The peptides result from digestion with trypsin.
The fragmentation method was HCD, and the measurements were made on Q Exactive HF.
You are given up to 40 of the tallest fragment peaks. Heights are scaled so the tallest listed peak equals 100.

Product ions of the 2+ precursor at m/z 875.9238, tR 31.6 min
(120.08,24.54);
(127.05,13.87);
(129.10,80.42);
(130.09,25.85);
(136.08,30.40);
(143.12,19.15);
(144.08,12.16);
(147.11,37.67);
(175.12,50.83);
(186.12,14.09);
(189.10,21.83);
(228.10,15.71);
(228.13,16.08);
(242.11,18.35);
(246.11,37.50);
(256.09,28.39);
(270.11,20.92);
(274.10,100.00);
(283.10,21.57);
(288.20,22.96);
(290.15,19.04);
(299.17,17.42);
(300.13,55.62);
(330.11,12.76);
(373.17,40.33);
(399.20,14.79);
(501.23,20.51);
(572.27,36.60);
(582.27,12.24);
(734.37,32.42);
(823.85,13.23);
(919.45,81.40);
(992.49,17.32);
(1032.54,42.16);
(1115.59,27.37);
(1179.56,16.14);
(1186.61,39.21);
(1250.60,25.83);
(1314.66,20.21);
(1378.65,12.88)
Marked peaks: 175.12 (y1), 288.20 (y2), 734.37 (y6), 919.45 (y8), 1032.54 (y9), 1179.56 (y10), 1250.60 (y11), 1378.65 (y12), 274.10 (b2), 373.17 (b3), 501.23 (b4), 572.27 (b5), 1186.61 (y11-CH4SO), 1314.66 (y12-CH4SO), 256.09 (b2-H2O), 246.11 (a2), 228.13 (internal VQ), 299.17 (internal VQA)
Proposed sequence: [Carbamidomethyl]-SEVQAM[Oxidation]LGQSTEELR - 65%; alternatively SE[Carbamidomethyl]VQAM[Oxidation]LGQSTEELR - 10%
The peaks do not settle the modification site.
Observed mass: 1749.833 Da